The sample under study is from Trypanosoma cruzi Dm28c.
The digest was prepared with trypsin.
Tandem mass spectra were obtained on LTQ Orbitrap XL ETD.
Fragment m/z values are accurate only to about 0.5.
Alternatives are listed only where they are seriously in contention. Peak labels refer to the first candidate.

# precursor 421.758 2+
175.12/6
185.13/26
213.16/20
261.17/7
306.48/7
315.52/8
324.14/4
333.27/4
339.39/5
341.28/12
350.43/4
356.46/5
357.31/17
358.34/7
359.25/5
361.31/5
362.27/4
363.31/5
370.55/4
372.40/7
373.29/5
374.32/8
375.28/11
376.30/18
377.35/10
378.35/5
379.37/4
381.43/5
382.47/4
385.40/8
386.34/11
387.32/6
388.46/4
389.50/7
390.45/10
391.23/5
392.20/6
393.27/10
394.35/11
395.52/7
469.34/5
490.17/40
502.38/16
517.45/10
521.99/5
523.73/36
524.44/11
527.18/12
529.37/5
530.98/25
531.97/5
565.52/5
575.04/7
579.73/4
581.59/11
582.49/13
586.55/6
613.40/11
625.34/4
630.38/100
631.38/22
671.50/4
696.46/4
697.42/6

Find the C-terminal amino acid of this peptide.
It is lysine (K).

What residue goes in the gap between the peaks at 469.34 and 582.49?
Gap of 113.15 observed, consistent with residue mass 113.08 for leucine or isoleucine (L/I).

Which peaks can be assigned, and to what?
261.17 is y2 +NK | 374.32 is y3 +L | 502.38 is y4 +Q | 630.38 is y5 +Q | 213.16 is b2 +VI | 341.28 is b3 +Q | 469.34 is b4 +Q | 582.49 is b5 +L | 696.46 is b6 +N | 357.31 is y3-NH3 | 613.40 is y5-NH3 | 185.13 is a2 | 631.38 is y5 isotope

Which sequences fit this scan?
1. VIQQLNK (very strong)

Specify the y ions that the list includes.
y2, y3, y4 and y5.